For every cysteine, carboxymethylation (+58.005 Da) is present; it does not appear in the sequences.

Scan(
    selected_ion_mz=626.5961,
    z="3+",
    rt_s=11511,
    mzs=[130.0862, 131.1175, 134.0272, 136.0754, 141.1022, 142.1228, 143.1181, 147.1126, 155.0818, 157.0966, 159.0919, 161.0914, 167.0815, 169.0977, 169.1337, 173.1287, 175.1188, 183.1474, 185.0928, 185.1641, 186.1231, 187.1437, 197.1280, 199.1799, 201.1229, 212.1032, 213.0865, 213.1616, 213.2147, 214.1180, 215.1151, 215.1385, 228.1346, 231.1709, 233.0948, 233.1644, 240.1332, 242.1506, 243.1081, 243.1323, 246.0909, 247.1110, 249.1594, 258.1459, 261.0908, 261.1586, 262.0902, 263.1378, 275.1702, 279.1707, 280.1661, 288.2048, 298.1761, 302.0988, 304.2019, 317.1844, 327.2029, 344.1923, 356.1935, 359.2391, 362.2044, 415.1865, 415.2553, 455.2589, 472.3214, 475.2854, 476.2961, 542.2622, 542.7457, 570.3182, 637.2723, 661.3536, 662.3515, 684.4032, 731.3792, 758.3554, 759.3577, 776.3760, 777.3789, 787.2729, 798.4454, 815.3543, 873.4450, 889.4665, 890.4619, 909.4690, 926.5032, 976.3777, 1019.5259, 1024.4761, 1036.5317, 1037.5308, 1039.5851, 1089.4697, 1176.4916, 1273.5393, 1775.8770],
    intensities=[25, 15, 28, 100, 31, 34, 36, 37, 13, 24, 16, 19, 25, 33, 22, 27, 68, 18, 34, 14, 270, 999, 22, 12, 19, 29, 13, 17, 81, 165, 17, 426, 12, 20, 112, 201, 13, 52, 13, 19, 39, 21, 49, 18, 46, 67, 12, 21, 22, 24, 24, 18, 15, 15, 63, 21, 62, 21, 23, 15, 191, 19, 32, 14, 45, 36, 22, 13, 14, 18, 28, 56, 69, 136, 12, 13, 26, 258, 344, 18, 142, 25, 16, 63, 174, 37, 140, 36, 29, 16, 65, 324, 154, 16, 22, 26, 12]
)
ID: CVMNVPSLCGTDHTER, 0.90
Modified residues: only the fixed ones
Calculated mass: 1876.7754 Da
Precursor mass error: -4.7 ppm
Backbone bonds with an ion: 9 of 15
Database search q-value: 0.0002
Order not shown by the fragments: C1-V2, M3-V5, T11-D12, H13-E15
Peak assignments:
175.12: y1
542.26: y4
758.36: y6
815.35: y7
976.38: y8
1089.47: y9
1176.49: y10
1273.54: y11
637.27: y11++
261.09: b2
134.03: a1
233.09: a2

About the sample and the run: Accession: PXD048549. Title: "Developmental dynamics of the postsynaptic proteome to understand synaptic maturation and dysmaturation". Species listed for the study: Callithrix jacchus and Mus musculus. Experimental condition: health: normal; time: adult; extract: postsynaptic density fraction. The digest was prepared with trypsin. Note that the data were acquired on Q Exactive HF-X with HCD fragmentation.